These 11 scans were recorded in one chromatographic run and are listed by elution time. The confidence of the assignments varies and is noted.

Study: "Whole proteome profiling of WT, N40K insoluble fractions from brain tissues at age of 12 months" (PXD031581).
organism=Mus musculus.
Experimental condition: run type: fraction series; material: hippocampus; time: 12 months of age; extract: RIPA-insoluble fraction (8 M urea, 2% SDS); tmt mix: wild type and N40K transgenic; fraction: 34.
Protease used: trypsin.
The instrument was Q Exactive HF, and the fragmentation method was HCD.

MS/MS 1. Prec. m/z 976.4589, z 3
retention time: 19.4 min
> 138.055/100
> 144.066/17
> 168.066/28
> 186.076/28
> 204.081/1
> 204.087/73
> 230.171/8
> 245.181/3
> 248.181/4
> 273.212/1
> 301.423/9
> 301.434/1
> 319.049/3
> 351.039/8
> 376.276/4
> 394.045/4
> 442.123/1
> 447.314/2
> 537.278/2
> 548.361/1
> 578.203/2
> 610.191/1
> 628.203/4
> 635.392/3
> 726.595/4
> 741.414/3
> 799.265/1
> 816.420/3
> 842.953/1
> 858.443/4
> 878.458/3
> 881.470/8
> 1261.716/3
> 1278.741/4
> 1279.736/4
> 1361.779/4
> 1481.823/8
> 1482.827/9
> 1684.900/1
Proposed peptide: [+229.1629]-NASAASTAK[+229.1629], glycosylated (about 1648 Da of glycan, composition uncertain), taking the precursor as the M+1 isotope peak [90%]
Fragment annotation:
> 138.055/100 = HexNAc fragment oxonium
> 144.066/17 = HexNAc fragment oxonium
> 168.066/28 = HexNAc-2H2O oxonium
> 186.076/28 = HexNAc-H2O oxonium
> 204.081/1 = ?
> 204.087/73 = HexNAc oxonium
> 230.171/8 = tag ion
> 245.181/3 = ?
> 248.181/4 = ?
> 273.212/1 = ?
> 301.423/9 = ?
> 301.434/1 = ?
> 319.049/3 = ?
> 351.039/8 = ?
> 376.276/4 = y1
> 394.045/4 = ?
> 442.123/1 = ?
> 447.314/2 = y2
> 537.278/2 = ?
> 548.361/1 = y3
> 578.203/2 = ?
> 610.191/1 = ?
> 628.203/4 = ?
> 635.392/3 = y4
> 726.595/4 = ?
> 741.414/3 = Y1²⁺
> 799.265/1 = ?
> 816.420/3 = ?
> 842.953/1 = Y2²⁺
> 858.443/4 = ?
> 878.458/3 = ?
> 881.470/8 = ?
> 1261.716/3 = ?
> 1278.741/4 = Y0
> 1279.736/4 = Y0 13C
> 1361.779/4 = ?
> 1481.823/8 = Y1
> 1482.827/9 = Y1 13C
> 1684.900/1 = Y2

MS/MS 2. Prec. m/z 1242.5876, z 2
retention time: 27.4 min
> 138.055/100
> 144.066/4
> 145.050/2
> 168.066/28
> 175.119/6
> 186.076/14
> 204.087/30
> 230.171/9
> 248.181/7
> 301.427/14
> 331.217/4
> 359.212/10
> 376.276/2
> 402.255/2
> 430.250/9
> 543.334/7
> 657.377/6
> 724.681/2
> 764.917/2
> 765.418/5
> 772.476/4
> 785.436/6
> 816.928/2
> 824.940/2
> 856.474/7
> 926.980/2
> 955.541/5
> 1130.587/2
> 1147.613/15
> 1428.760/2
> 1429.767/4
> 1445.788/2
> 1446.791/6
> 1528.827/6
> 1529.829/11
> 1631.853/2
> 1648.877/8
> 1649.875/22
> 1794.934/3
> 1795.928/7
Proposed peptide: [+229.1629]-EALNQAVN[+1038.3751]TTR [90%]
Fragment annotation:
> 138.055/100 = HexNAc fragment oxonium
> 144.066/4 = HexNAc fragment oxonium
> 145.050/2 = ?
> 168.066/28 = HexNAc-2H2O oxonium
> 175.119/6 = y1
> 186.076/14 = HexNAc-H2O oxonium
> 204.087/30 = HexNAc oxonium
> 230.171/9 = tag ion
> 248.181/7 = ?
> 301.427/14 = ?
> 331.217/4 = a1
> 359.212/10 = b1
> 376.276/2 = ?
> 402.255/2 = a2
> 430.250/9 = b2
> 543.334/7 = b3
> 657.377/6 = b4
> 724.681/2 = ?
> 764.917/2 = ?
> 765.418/5 = ?
> 772.476/4 = ?
> 785.436/6 = b5
> 816.928/2 = ?
> 824.940/2 = Y1²⁺
> 856.474/7 = b6
> 926.980/2 = ?
> 955.541/5 = b7
> 1130.587/2 = ?
> 1147.613/15 = ?
> 1428.760/2 = ?
> 1429.767/4 = ?
> 1445.788/2 = Y0
> 1446.791/6 = ?
> 1528.827/6 = ?
> 1529.829/11 = ?
> 1631.853/2 = ?
> 1648.877/8 = Y1
> 1649.875/22 = ?
> 1794.934/3 = Y1+Fuc
> 1795.928/7 = Y1+Fuc 13C

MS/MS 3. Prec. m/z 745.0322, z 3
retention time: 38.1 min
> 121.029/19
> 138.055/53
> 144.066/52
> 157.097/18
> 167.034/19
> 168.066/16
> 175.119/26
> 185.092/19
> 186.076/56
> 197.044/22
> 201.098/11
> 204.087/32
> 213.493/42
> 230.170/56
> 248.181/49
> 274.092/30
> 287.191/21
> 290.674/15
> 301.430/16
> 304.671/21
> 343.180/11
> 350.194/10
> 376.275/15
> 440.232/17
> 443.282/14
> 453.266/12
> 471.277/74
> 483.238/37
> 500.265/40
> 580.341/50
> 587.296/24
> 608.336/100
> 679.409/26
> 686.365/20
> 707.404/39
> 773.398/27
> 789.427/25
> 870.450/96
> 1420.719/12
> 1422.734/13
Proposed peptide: no reliable match

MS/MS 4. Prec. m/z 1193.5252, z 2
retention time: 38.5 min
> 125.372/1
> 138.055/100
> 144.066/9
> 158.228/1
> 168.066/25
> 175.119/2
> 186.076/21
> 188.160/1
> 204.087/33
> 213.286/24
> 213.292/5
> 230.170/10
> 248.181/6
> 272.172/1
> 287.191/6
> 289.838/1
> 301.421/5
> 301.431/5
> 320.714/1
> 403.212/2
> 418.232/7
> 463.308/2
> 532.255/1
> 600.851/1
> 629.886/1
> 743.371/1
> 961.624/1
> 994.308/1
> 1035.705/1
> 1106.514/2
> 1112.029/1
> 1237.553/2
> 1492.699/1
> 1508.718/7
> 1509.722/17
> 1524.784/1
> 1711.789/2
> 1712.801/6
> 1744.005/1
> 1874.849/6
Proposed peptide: [+229.1629]-GMPNNFSEMPR with an N-glycan of about 876 Da, composition not settled, taking the precursor as the M+1 isotope peak [90%]
Fragment annotation:
> 125.372/1 = ?
> 138.055/100 = HexNAc fragment oxonium
> 144.066/9 = HexNAc fragment oxonium
> 158.228/1 = ?
> 168.066/25 = HexNAc-2H2O oxonium
> 175.119/2 = y1
> 186.076/21 = HexNAc-H2O oxonium
> 188.160/1 = ?
> 204.087/33 = HexNAc oxonium
> 213.286/24 = ?
> 213.292/5 = ?
> 230.170/10 = tag ion
> 248.181/6 = ?
> 272.172/1 = y2
> 287.191/6 = b1
> 289.838/1 = ?
> 301.421/5 = ?
> 301.431/5 = ?
> 320.714/1 = ?
> 403.212/2 = y3
> 418.232/7 = b2
> 463.308/2 = ?
> 532.255/1 = y4
> 600.851/1 = ?
> 629.886/1 = ?
> 743.371/1 = b5
> 961.624/1 = ?
> 994.308/1 = ?
> 1035.705/1 = ?
> 1106.514/2 = b8
> 1112.029/1 = ?
> 1237.553/2 = b9
> 1492.699/1 = ?
> 1508.718/7 = Y0
> 1509.722/17 = ?
> 1524.784/1 = ?
> 1711.789/2 = Y1
> 1712.801/6 = ?
> 1744.005/1 = ?
> 1874.849/6 = ?

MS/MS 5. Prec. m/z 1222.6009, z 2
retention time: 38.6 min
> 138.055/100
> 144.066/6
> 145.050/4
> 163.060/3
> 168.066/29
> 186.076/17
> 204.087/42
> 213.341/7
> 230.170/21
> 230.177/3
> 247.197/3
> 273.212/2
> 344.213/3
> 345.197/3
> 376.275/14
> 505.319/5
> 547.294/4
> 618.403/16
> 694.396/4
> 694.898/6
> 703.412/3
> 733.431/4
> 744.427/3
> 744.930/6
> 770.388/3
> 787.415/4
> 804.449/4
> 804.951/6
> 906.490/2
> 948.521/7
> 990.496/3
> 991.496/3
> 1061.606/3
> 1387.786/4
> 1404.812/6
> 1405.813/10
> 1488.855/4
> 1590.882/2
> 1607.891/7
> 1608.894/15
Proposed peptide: [+229.1629]-NISQDLEK[+229.1629], glycosylated (about 1038 Da of glycan, composition uncertain), taking the precursor as the M+1 isotope peak [90%]
Fragment annotation:
> 138.055/100 = HexNAc fragment oxonium
> 144.066/6 = HexNAc fragment oxonium
> 145.050/4 = ?
> 163.060/3 = ?
> 168.066/29 = HexNAc-2H2O oxonium
> 186.076/17 = HexNAc-H2O oxonium
> 204.087/42 = HexNAc oxonium
> 213.341/7 = ?
> 230.170/21 = tag ion
> 230.177/3 = ?
> 247.197/3 = ?
> 273.212/2 = ?
> 344.213/3 = b1
> 345.197/3 = ?
> 376.275/14 = y1
> 505.319/5 = y2
> 547.294/4 = ?
> 618.403/16 = y3
> 694.396/4 = ?
> 694.898/6 = ?
> 703.412/3 = ?
> 733.431/4 = y4
> 744.427/3 = ?
> 744.930/6 = ?
> 770.388/3 = b5-NH3
> 787.415/4 = b5
> 804.449/4 = Y1²⁺
> 804.951/6 = Y1²⁺ 13C
> 906.490/2 = ?
> 948.521/7 = y6
> 990.496/3 = ?
> 991.496/3 = ?
> 1061.606/3 = y7
> 1387.786/4 = ?
> 1404.812/6 = Y0
> 1405.813/10 = Y0 13C
> 1488.855/4 = ?
> 1590.882/2 = ?
> 1607.891/7 = Y1
> 1608.894/15 = ?

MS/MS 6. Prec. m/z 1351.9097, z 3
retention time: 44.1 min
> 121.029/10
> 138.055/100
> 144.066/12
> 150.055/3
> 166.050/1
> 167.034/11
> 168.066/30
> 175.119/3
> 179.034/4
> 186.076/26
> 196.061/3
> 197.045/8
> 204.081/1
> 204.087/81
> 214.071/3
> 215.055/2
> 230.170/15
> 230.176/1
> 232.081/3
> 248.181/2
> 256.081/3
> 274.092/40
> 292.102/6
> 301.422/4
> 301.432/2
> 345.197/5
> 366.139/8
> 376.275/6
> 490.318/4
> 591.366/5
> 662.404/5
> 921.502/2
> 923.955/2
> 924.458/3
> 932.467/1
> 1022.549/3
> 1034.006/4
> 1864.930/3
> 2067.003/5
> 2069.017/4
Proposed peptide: [+229.1629]-DYGNYTC[+57.0215]VATNK[+229.1629], glycosylated (about 2190 Da of glycan, composition uncertain) [90%]
Fragment annotation:
> 121.029/10 = ?
> 138.055/100 = HexNAc fragment oxonium
> 144.066/12 = HexNAc fragment oxonium
> 150.055/3 = ?
> 166.050/1 = ?
> 167.034/11 = ?
> 168.066/30 = HexNAc-2H2O oxonium
> 175.119/3 = ?
> 179.034/4 = ?
> 186.076/26 = HexNAc-H2O oxonium
> 196.061/3 = ?
> 197.045/8 = ?
> 204.081/1 = ?
> 204.087/81 = HexNAc oxonium
> 214.071/3 = ?
> 215.055/2 = ?
> 230.170/15 = tag ion
> 230.176/1 = ?
> 232.081/3 = ?
> 248.181/2 = ?
> 256.081/3 = ?
> 274.092/40 = NeuAc-H2O oxonium
> 292.102/6 = NeuAc oxonium
> 301.422/4 = ?
> 301.432/2 = ?
> 345.197/5 = b1
> 366.139/8 = HexHexNAc oxonium
> 376.275/6 = y1
> 490.318/4 = y2
> 591.366/5 = y3
> 662.404/5 = y4
> 921.502/2 = y6
> 923.955/2 = ?
> 924.458/3 = ?
> 932.467/1 = Y0²⁺
> 1022.549/3 = y7
> 1034.006/4 = Y1²⁺
> 1864.930/3 = ?
> 2067.003/5 = Y1
> 2069.017/4 = ?

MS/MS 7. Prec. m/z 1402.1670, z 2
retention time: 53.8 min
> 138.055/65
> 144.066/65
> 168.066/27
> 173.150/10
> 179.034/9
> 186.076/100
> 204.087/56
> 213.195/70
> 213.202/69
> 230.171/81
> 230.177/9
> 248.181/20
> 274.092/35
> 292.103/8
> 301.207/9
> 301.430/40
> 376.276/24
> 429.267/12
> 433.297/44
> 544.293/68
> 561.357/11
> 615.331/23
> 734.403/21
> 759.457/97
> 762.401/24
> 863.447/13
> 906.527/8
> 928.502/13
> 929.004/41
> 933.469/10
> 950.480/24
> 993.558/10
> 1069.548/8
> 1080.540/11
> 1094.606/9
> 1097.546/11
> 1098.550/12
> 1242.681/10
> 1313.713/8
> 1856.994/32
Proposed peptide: [+229.1629]-AGADAFTSFPTQGK[+229.1629] with O-linked sugar of composition HexNAc1Hex1NeuAc2 (+947.323 Da); the site is not settled [90%]
Fragment annotation:
> 138.055/65 = HexNAc fragment oxonium
> 144.066/65 = HexNAc fragment oxonium
> 168.066/27 = HexNAc-2H2O oxonium
> 173.150/10 = ?
> 179.034/9 = ?
> 186.076/100 = HexNAc-H2O oxonium
> 204.087/56 = HexNAc oxonium
> 213.195/70 = ?
> 213.202/69 = ?
> 230.171/81 = tag ion
> 230.177/9 = ?
> 248.181/20 = ?
> 274.092/35 = NeuAc-H2O oxonium
> 292.103/8 = NeuAc oxonium
> 301.207/9 = b1
> 301.430/40 = ?
> 376.276/24 = y1
> 429.267/12 = b3
> 433.297/44 = y2
> 544.293/68 = b4
> 561.357/11 = y3
> 615.331/23 = b5
> 734.403/21 = a6
> 759.457/97 = y5
> 762.401/24 = b6
> 863.447/13 = b7
> 906.527/8 = y6
> 928.502/13 = Y0²⁺
> 929.004/41 = ?
> 933.469/10 = ?
> 950.480/24 = b8
> 993.558/10 = y7
> 1069.548/8 = a9
> 1080.540/11 = ?
> 1094.606/9 = y8
> 1097.546/11 = b9
> 1098.550/12 = b9 13C
> 1242.681/10 = ?
> 1313.713/8 = ?
> 1856.994/32 = ?

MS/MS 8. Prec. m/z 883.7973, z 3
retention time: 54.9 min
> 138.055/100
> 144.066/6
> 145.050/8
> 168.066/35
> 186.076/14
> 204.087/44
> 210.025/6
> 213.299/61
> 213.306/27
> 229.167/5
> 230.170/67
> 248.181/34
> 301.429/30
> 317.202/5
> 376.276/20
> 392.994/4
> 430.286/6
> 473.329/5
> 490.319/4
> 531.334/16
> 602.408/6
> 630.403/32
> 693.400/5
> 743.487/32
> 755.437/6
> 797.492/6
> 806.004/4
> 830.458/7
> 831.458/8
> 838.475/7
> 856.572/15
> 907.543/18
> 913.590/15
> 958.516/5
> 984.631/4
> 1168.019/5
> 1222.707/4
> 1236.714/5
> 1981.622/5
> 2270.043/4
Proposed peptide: [+229.1629]-SITVLLGAHNK[+229.1629], glycosylated (about 1038 Da of glycan, composition uncertain) [90%]
Fragment annotation:
> 138.055/100 = HexNAc fragment oxonium
> 144.066/6 = HexNAc fragment oxonium
> 145.050/8 = ?
> 168.066/35 = HexNAc-2H2O oxonium
> 186.076/14 = HexNAc-H2O oxonium
> 204.087/44 = HexNAc oxonium
> 210.025/6 = ?
> 213.299/61 = ?
> 213.306/27 = ?
> 229.167/5 = ?
> 230.170/67 = tag ion
> 248.181/34 = ?
> 301.429/30 = ?
> 317.202/5 = b1
> 376.276/20 = y1
> 392.994/4 = ?
> 430.286/6 = b2
> 473.329/5 = ?
> 490.319/4 = y2
> 531.334/16 = b3
> 602.408/6 = a4
> 630.403/32 = b4
> 693.400/5 = ?
> 743.487/32 = b5
> 755.437/6 = y5
> 797.492/6 = ?
> 806.004/4 = Y0²⁺
> 830.458/7 = ?
> 831.458/8 = ?
> 838.475/7 = ?
> 856.572/15 = b6
> 907.543/18 = Y1²⁺
> 913.590/15 = b7
> 958.516/5 = ?
> 984.631/4 = b8
> 1168.019/5 = ?
> 1222.707/4 = ?
> 1236.714/5 = ?
> 1981.622/5 = ?
> 2270.043/4 = ?

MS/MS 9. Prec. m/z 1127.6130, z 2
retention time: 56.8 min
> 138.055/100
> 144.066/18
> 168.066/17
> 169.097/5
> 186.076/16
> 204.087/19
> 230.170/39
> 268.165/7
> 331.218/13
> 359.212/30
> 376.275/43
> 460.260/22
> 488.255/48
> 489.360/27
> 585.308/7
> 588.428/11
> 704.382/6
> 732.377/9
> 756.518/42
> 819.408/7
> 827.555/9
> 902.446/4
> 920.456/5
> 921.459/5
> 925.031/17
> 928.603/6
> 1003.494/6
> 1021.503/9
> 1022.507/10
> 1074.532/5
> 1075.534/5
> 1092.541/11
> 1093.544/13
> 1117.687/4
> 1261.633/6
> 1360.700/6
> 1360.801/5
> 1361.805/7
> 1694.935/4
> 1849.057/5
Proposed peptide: no reliable match

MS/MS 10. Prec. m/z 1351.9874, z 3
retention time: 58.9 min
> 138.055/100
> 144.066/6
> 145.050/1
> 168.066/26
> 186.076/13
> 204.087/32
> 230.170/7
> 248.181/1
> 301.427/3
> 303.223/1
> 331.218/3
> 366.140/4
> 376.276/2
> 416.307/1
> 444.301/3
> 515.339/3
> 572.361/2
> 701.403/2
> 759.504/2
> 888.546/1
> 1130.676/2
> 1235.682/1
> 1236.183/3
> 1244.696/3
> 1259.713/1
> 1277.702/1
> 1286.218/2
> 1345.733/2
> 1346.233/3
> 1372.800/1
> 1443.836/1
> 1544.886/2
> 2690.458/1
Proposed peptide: no confident match

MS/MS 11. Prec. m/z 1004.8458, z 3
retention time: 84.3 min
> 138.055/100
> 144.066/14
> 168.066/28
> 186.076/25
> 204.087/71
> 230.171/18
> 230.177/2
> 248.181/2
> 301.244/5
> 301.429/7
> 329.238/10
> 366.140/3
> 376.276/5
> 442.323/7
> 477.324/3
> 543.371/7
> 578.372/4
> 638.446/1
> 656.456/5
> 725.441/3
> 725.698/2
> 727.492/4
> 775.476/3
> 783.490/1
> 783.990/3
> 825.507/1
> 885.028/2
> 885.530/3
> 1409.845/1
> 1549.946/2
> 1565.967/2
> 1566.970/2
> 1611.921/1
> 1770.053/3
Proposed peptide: [+229.1629]-VLTLANFTTK[+229.1629] carrying about 1445 Da of N-glycan of unsettled composition, taking the precursor as the M+2 isotope peak [90%]
Fragment annotation:
> 138.055/100 = HexNAc fragment oxonium
> 144.066/14 = HexNAc fragment oxonium
> 168.066/28 = HexNAc-2H2O oxonium
> 186.076/25 = HexNAc-H2O oxonium
> 204.087/71 = HexNAc oxonium
> 230.171/18 = tag ion
> 230.177/2 = ?
> 248.181/2 = ?
> 301.244/5 = a1
> 301.429/7 = ?
> 329.238/10 = b1
> 366.140/3 = HexHexNAc oxonium
> 376.276/5 = y1
> 442.323/7 = b2
> 477.324/3 = y2
> 543.371/7 = b3
> 578.372/4 = y3
> 638.446/1 = b4-H2O
> 656.456/5 = b4
> 725.441/3 = y4
> 725.698/2 = ?
> 727.492/4 = b5
> 775.476/3 = ?
> 783.490/1 = Y0²⁺
> 783.990/3 = ?
> 825.507/1 = ?
> 885.028/2 = Y1²⁺
> 885.530/3 = Y1²⁺ 13C
> 1409.845/1 = ?
> 1549.946/2 = ?
> 1565.967/2 = Y0
> 1566.970/2 = Y0 13C
> 1611.921/1 = ?
> 1770.053/3 = ?